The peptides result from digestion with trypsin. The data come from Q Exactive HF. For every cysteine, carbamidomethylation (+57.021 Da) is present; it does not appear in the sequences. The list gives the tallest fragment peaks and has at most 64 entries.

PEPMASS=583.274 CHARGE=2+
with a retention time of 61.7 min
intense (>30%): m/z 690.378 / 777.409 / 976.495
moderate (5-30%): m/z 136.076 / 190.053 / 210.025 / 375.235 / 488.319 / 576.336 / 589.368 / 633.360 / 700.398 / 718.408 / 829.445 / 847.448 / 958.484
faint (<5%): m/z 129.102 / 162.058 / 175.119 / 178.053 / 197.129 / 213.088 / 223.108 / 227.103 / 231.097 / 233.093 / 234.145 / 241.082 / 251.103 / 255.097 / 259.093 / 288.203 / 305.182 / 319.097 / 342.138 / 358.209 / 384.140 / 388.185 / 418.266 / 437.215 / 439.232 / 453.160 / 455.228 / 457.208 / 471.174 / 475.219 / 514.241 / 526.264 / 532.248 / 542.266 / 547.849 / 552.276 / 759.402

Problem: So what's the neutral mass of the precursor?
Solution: 1164.533 Da [(m/z − 1.00728) × 2].

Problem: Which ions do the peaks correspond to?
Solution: {"a1": 162.058, "y1": 175.119, "b1": 190.053, "int. ET-H2O": 213.088, "int. ET": 231.097, "int. EE-H2O": 241.082, "b2-CH4SO": 255.097, "int. EE": 259.093, "y2": 288.203, "b2": 319.097, "y3-NH3": 358.209, "y3": 375.235, "b3-CH4SO": 384.140, "y4": 488.319, "y5": 589.368, "y6-H2O": 700.398, "y6": 718.408, "y7-H2O": 829.445, "y7": 847.448, "y8-H2O": 958.484, "y8": 976.495}

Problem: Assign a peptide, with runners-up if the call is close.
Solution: [Acetyl]-M[Oxidation]EEETISIR
Chance of being right: 99%

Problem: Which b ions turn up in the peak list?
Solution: b1 and b2.